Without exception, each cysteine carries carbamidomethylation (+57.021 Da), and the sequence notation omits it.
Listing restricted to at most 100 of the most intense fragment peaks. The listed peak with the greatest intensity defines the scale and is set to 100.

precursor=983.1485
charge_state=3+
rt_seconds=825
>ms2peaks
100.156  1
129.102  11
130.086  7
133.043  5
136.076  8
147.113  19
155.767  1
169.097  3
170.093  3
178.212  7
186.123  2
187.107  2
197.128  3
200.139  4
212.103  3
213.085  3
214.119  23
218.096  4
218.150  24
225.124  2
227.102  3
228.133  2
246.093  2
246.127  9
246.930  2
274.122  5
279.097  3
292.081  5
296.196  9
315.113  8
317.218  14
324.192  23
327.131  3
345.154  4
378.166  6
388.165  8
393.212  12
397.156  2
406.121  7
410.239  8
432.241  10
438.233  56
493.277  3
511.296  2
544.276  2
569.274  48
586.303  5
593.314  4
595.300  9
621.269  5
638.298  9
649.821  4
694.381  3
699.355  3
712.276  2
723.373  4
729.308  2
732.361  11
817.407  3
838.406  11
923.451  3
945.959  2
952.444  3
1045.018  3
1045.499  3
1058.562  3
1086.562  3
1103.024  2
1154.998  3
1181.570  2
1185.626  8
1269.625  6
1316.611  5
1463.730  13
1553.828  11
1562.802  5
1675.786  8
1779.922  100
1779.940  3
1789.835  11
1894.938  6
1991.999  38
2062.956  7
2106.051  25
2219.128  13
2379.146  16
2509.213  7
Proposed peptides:
1) (-17.03)-QLVNMCINPDPEKRPDVTYVYDVAK, probability 99%
Share of listed intensity explained: 74%; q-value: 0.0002; Precursor neutral mass: 2946.424 Da; Residues whose order the peaks leave open: Q1-L2, P11-E12, K13-R14, P15-D16, V17-Y19
Interpreted peaks: 1779.922 y_15, 438.233 b_4, 569.274 b_5, 1991.999 y_17, 2106.051 y_18, 218.150 y_2, 324.192 b_3, 214.119 VN internal, 147.113 y_1, 2379.146 y_20, 317.218 y_3, 2219.128 y_19, 1553.828 y_13, 129.102 y_1-H2O, 432.241 y_4, 595.300 y_5, 246.127 CI-CO internal, 296.196 a_3, 136.076 imm Y, 410.239 a_4, 388.165 CIN internal, 130.086 y_1-NH3, 406.121 NMC internal, 1269.625 y_11, 1894.938 y_16, 378.166 VYD internal, 133.043 imm C(cam), 274.122 CI internal, 723.373 PDPEKR internal, 200.139 y_2-H2O, 1045.018 y_18-NH3^2, 327.131 NPD internal, 227.102 PE internal, 694.381 y_6, 212.103 NP internal, 279.097 YD internal, 197.128 a_2, 213.085 PD internal, 712.276 b_6-NH3, 1181.570 y_20-NH3^2, 511.296 PEKR internal, 945.959 b_16^2, 729.308 b_6, 186.123 VN-CO internal, 228.133 IN internal, 225.124 b_2

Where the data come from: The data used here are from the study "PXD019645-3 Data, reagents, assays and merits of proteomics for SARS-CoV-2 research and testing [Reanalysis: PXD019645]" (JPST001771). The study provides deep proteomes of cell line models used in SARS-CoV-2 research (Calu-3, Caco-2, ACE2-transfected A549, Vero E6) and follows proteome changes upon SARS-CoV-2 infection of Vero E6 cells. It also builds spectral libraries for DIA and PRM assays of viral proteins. Sample conditions: material: cells. The digest was prepared with trypsin. Recorded on Orbitrap Fusion Lumos.